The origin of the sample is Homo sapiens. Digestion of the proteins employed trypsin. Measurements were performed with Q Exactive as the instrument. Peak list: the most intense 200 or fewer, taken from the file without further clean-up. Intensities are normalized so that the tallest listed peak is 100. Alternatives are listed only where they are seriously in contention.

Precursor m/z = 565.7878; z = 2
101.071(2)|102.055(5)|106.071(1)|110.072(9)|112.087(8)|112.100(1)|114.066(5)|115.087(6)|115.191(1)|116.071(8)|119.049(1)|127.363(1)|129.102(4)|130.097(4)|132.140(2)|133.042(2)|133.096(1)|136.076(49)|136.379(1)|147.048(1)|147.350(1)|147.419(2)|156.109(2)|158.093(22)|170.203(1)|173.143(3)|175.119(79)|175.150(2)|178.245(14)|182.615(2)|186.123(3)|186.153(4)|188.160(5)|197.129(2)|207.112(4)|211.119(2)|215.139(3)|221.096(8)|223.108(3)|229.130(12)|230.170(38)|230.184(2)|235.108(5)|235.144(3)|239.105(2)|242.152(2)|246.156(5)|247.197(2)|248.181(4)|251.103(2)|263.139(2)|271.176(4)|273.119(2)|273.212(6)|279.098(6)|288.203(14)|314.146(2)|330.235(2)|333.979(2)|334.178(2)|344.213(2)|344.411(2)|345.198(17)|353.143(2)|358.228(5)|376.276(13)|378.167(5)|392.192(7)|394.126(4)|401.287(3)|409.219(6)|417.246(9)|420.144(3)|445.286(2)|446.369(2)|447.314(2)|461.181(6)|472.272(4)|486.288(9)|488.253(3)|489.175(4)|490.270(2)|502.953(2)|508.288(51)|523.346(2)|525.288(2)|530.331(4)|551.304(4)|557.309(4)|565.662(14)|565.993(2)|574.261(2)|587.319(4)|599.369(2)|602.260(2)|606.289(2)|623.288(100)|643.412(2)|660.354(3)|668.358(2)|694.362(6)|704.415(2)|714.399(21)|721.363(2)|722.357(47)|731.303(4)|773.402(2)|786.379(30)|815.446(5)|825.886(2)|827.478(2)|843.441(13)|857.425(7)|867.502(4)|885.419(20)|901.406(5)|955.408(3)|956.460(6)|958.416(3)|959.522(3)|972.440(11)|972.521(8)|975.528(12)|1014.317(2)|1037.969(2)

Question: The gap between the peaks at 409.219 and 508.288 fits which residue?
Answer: Gap 99.069: valine (V), residue mass 99.068.

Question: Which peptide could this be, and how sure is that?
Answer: {"(+229.16)-DYDVYAR": 0.98}

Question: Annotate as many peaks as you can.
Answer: [(175.119, "y1"), (246.156, "y2"), (409.219, "y3"), (508.288, "y4"), (786.379, "y6"), (345.198, "b1"), (623.288, "b3"), (722.357, "b4"), (885.419, "b5"), (956.460, "b6"), (158.093, "y1-NH3"), (229.130, "y2-NH3"), (392.192, "y3-NH3"), (606.289, "y5-NH3"), (694.362, "a4"), (857.425, "a5"), (207.112, "YA-CO internal"), (235.108, "YA internal"), (235.144, "VY-CO internal"), (251.103, "YD-CO internal"), (263.139, "VY internal"), (279.098, "YD internal"), (334.178, "VYA internal"), (378.167, "YDV internal"), (112.087, "immonium R-NH3"), (136.076, "immonium Y"), (230.170, "whole tag")]

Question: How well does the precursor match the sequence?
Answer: The calculated m/z equals 565.7876; accordingly, the error equals +0.3 ppm.

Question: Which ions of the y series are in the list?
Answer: y1, y2, y3, y4 and y6.